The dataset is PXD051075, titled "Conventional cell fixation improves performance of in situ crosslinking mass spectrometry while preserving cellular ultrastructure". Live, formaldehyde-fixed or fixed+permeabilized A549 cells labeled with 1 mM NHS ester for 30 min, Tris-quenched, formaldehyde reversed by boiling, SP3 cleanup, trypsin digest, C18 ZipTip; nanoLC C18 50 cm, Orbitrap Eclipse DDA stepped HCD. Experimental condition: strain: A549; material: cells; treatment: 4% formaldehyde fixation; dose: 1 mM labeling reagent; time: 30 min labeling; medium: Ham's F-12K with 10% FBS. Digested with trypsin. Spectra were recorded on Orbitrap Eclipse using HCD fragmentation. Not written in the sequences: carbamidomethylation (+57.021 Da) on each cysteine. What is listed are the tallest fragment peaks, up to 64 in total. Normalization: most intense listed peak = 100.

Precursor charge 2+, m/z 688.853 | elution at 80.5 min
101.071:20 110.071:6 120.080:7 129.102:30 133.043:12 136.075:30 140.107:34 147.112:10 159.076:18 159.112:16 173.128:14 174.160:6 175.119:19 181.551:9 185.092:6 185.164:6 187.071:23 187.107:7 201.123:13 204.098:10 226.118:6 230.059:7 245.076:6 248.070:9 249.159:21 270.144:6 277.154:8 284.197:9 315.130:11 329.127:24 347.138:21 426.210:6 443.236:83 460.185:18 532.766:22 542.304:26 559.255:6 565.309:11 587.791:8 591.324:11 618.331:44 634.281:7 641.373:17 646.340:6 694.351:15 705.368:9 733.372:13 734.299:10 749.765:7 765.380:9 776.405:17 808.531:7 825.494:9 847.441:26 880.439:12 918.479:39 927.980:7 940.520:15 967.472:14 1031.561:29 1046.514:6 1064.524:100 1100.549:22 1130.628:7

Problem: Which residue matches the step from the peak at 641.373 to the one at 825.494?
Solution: The residue mass of lysine (K) with propionylation is 184.121, which matches the gap of 184.121.

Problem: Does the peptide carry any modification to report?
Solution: Yep: propionylation on K5.

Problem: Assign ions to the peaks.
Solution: 175.119 is y(1) +R | 443.236 is y(4) +PGN | 542.304 is y(5) +V | 641.373 is y(6) +V | 825.494 is y(7) +K[Propionyl] | 940.520 is y(8) +D | 1100.549 is y(9) +C | 277.154 is b(2) +YL | 426.210 is y(4)-NH3 | 249.159 is a(2) | 460.185 is int CDK[Propionyl] | 559.255 is int CDK[Propionyl]V | 133.043 is immonium C(cam) | 136.075 is immonium Y

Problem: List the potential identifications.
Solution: YLCDK[Propionyl]VVPGNR
Estimated confidence: 90%

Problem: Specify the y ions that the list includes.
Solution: y1, y4, y5, y6, y7, y8 and y9.